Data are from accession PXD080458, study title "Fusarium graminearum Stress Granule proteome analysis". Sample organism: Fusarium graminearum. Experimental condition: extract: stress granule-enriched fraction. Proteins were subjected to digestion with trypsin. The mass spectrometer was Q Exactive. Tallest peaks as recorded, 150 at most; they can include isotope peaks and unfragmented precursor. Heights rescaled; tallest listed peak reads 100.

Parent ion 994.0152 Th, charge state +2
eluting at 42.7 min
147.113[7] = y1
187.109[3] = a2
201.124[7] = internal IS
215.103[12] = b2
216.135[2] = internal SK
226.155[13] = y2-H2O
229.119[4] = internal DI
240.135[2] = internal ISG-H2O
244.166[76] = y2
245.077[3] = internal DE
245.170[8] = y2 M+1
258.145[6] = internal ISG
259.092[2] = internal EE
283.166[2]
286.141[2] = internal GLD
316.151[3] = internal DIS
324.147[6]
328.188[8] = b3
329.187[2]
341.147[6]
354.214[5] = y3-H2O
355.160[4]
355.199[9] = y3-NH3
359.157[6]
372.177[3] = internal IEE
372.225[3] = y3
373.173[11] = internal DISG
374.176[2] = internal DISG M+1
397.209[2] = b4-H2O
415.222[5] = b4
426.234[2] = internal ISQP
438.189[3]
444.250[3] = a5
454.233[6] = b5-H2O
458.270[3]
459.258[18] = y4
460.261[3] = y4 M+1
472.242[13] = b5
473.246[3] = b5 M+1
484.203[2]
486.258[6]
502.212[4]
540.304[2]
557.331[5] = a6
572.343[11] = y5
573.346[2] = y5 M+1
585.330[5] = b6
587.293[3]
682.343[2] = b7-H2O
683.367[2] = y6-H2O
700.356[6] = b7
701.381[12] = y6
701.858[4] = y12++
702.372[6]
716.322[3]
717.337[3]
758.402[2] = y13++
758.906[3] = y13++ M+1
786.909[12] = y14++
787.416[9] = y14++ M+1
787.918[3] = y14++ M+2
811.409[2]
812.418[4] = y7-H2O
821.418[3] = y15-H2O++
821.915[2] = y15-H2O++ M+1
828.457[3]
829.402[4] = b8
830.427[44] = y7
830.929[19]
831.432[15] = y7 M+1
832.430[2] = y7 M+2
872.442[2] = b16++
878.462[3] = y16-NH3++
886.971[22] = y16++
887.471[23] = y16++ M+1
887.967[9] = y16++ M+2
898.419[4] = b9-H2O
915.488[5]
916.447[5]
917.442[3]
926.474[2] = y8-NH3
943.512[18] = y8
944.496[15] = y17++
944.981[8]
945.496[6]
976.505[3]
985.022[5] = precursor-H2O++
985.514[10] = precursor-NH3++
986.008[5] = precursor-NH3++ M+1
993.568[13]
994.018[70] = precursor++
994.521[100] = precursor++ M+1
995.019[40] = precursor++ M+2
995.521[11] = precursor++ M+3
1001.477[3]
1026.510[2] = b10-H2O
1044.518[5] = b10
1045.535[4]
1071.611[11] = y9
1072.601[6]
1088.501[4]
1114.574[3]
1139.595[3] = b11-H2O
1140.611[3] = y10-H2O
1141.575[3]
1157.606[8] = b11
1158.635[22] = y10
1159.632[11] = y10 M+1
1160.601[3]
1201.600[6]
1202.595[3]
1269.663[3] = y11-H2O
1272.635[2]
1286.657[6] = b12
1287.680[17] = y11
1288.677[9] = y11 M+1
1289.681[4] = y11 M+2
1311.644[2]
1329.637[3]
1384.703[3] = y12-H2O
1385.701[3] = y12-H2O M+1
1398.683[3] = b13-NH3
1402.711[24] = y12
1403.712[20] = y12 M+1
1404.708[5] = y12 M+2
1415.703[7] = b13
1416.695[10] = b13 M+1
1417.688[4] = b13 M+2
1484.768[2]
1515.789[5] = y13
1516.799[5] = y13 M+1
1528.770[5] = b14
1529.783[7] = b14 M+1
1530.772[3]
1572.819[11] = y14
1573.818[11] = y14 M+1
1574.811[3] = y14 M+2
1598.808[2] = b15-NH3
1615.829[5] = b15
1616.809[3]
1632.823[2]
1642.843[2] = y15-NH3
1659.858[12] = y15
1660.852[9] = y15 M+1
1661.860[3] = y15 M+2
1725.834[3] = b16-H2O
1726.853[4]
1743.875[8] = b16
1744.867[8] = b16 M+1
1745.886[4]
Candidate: VDISGLDESKIEEISQPK
Estimated confidence: 99%
Elemental formula: C85H143N21O33
Monoisotopic mass: 1986.0157 Da
Matched intensity: 85%
Backbone bonds with an ion: 17 of 17
Observed mass: 1986.016 Da